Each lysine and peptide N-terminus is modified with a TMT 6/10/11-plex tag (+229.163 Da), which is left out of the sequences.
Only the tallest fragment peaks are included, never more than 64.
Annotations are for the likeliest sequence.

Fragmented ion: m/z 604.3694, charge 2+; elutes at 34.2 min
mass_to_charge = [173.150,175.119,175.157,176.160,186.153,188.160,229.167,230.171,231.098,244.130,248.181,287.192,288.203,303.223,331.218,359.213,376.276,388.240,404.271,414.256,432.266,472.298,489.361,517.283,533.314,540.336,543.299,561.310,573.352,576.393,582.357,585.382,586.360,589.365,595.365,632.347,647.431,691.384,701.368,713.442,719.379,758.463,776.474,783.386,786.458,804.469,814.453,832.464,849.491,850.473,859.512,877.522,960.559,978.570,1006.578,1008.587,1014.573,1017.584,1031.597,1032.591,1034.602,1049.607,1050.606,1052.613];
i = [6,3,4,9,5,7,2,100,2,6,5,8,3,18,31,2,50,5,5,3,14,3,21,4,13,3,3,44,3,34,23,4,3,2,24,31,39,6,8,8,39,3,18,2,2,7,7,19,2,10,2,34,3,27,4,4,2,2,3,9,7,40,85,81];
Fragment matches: {"whole tag": 230.171, "y1": 376.276, "b3": 561.310, "y4": 647.431, "b5": 719.379, "y6": 877.522, "y3": 576.393, "b1": 331.218, "b4": 632.347, "precursor-H2O^2": 595.365, "y2": 489.361, "b6": 832.464, "y5": 776.474, "a1": 303.223, "b2": 432.266, "a3": 533.314, "b5-H2O": 701.368, "b6-H2O": 814.453, "a6": 804.469, "a5": 691.384, "a2": 404.271, "y5-H2O": 758.463, "b3-H2O": 543.299, "b2-H2O": 414.256, "int(TE)": 231.098, "y6-H2O": 859.512}
Best match: TTEASLK, probability 99%
Cleavages seen: 6 of 6
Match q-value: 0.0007
From protein: Holocarboxylase synthetase, isoform C (Hcs, A0A0B4LGM5)
Residues: 312-318
Protein's organism: Drosophila melanogaster
Measured neutral mass: 1206.724 Da

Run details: Organism(s): Drosophila melanogaster. The sample: run type: fraction series; strain: w1118; material: thorax (skeletal muscle), male; mixed conditions: age 1 week and 8 weeks; fraction: 15. For digestion, trypsin was used. Fragment spectra were generated by HCD and measured on Orbitrap Fusion.